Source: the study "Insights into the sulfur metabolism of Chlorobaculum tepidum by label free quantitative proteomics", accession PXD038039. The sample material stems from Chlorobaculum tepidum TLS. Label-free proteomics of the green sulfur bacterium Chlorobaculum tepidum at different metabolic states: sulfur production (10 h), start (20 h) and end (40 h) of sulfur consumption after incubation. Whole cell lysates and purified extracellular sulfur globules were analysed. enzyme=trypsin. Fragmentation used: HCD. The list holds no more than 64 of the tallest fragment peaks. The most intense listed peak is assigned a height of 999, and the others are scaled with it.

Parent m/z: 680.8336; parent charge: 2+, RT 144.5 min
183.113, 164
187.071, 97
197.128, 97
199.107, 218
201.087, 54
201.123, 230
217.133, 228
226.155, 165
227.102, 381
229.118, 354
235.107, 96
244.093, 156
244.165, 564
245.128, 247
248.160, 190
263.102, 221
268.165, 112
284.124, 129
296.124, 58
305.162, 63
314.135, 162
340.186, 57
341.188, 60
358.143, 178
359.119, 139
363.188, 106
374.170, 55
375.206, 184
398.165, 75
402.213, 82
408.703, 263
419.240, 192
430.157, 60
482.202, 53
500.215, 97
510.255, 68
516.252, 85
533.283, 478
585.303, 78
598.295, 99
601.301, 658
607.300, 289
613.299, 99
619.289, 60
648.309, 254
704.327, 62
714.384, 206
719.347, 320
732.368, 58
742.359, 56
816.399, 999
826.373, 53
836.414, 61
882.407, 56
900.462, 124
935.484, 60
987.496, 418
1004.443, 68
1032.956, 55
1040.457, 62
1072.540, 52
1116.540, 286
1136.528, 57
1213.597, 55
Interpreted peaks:
217.133: a2
226.155: y2-18
244.165: y2
245.128: b2
296.124: PES-18 internal
314.135: PES internal
340.186: LPE internal
358.143: PEM internal
374.170: b3
375.206: y3
500.215: PESW internal
598.295: y10-18^2
601.301: y5
607.300: y10^2
613.299: PESWL internal
714.384: y6
742.359: b6-18
900.462: y7
987.496: y8
1116.540: y9
1213.597: y10
Call: FPESWLPEMPK, almost certain
Mods: none; Elemental formula: C65H93N13O17S; Bond coverage: 8 of 10; Measured neutral mass: 1359.653 Da